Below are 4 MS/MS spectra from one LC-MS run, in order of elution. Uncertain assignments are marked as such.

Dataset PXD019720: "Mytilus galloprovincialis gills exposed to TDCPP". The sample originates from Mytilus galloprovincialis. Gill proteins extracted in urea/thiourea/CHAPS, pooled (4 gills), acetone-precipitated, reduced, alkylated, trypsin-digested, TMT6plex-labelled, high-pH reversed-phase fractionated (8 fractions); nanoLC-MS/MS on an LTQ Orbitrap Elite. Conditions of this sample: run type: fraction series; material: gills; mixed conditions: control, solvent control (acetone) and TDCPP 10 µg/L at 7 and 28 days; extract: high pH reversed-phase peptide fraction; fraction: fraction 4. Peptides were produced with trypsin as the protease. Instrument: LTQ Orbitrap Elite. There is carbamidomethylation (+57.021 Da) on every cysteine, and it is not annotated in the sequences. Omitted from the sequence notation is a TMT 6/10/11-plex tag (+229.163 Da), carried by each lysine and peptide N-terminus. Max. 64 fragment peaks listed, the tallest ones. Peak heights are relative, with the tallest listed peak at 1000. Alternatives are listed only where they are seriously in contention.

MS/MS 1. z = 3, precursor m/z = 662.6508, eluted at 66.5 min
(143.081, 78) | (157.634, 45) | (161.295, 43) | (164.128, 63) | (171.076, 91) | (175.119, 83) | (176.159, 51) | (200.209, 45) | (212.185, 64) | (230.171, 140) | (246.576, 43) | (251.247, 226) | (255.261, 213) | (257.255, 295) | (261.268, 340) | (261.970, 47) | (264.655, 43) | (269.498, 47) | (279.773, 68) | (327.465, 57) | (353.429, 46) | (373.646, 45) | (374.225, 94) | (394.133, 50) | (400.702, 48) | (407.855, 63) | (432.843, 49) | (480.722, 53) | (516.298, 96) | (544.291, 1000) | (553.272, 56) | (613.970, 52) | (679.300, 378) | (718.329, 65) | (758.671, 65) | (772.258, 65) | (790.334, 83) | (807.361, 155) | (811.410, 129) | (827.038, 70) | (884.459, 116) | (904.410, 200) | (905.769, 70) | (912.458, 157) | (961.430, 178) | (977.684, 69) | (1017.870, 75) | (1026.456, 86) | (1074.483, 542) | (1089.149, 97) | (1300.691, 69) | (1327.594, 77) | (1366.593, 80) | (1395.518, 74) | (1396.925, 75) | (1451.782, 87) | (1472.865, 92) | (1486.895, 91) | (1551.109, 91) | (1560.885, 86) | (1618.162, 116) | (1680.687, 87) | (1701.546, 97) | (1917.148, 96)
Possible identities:
  GSP[Oxidation]GPP[Oxidation]GTP[Oxidation]GPQGMQGMR: 0.70
  anything else: 0.30
Peak annotations: [(143.081, "internal P[Oxidation]G-CO"), (171.076, "internal P[Oxidation]G"), (175.119, "y(1)"), (230.171, "intact tag"), (374.225, "b(2)"), (516.298, "a(4)"), (544.291, "b(4)"), (679.300, "y(6)"), (790.334, "y(7)-NH3"), (807.361, "y(7)"), (811.410, "b(7)"), (884.459, "a(8)"), (904.410, "y(8)"), (912.458, "b(8)"), (961.430, "y(9)"), (1074.483, "y(10)"), (1327.594, "y(13)-H2O")]

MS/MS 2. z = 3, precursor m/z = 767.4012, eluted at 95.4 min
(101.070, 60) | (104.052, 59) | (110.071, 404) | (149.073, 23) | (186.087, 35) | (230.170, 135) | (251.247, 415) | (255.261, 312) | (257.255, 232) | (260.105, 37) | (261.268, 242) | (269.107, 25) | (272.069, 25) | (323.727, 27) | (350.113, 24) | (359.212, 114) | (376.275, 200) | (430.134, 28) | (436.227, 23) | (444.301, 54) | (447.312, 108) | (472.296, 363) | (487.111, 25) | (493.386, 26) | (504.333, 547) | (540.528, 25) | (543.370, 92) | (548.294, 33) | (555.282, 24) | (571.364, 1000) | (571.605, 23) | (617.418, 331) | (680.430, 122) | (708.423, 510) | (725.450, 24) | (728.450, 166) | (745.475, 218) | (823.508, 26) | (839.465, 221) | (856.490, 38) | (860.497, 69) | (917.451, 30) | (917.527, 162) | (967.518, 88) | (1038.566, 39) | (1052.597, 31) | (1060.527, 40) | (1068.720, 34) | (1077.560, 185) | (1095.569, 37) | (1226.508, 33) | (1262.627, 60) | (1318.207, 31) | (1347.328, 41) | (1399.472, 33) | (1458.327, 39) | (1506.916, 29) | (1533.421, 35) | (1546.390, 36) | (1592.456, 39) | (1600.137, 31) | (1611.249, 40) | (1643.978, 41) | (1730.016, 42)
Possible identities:
  EIVHMQAGQCGN[Deamidated]QIGAK: 0.99
Matched intensity: 72%
Peak annotations: [(101.070, "immonium Q"), (104.052, "immonium M"), (110.071, "immonium H"), (186.087, "internal GQ"), (230.170, "intact tag"), (260.105, "internal MQ"), (269.107, "internal HM"), (359.212, "b(1)"), (376.275, "y(1)"), (444.301, "a(2)"), (447.312, "y(2)"), (472.296, "b(2)"), (504.333, "y(3)"), (543.370, "a(3)"), (548.294, "b(8)^2"), (571.364, "b(3)"), (617.418, "y(4)"), (680.430, "a(4)"), (708.423, "b(4)"), (728.450, "y(5)-NH3"), (745.475, "y(5)"), (839.465, "b(5)"), (860.497, "y(6)"), (917.527, "y(7)"), (967.518, "b(6)"), (1038.566, "b(7)"), (1060.527, "y(8)-NH3"), (1077.560, "y(8)"), (1262.627, "y(10)")]

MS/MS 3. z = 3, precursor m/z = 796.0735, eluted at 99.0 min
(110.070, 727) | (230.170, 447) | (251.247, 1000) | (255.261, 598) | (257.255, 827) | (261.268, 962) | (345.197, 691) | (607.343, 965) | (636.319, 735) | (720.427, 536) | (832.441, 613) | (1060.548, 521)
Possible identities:
  N[Deamidated]GYAPVLDCHTAHIACK: 0.90
Matched intensity: 61%
Peak annotations: [(110.070, "immonium H"), (230.170, "intact tag"), (345.197, "b(1)"), (607.343, "y(3)"), (636.319, "b(4)"), (720.427, "y(4)"), (832.441, "b(6)"), (1060.548, "b(8)")]

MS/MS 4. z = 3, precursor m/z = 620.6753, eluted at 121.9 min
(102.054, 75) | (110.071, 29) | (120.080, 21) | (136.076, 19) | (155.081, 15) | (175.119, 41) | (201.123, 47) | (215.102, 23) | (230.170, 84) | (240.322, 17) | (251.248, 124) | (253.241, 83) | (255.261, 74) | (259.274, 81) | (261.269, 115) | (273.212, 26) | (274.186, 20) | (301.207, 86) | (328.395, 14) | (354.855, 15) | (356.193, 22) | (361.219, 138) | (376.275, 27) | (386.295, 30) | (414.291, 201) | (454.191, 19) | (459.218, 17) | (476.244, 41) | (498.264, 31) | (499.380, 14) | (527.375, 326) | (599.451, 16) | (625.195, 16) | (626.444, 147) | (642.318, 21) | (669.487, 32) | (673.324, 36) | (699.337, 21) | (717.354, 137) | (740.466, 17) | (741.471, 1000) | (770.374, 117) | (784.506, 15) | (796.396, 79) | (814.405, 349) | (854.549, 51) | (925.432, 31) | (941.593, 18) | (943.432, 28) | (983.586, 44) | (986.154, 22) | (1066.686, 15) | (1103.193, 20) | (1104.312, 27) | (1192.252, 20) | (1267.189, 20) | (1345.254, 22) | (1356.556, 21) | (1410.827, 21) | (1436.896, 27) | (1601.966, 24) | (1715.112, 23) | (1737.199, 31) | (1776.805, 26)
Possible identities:
  AILLDLEPGTMDSVR isolated at M+1: 0.99
Matched intensity: 25%
Peak annotations: [(102.054, "immonium E"), (175.119, "y(1)"), (230.170, "intact tag"), (273.212, "a(1)"), (274.186, "y(2)"), (301.207, "b(1)"), (361.219, "y(3)"), (386.295, "a(2)"), (414.291, "b(2)"), (459.218, "y(4)-NH3"), (476.244, "y(4)"), (499.380, "a(3)"), (527.375, "b(3)")]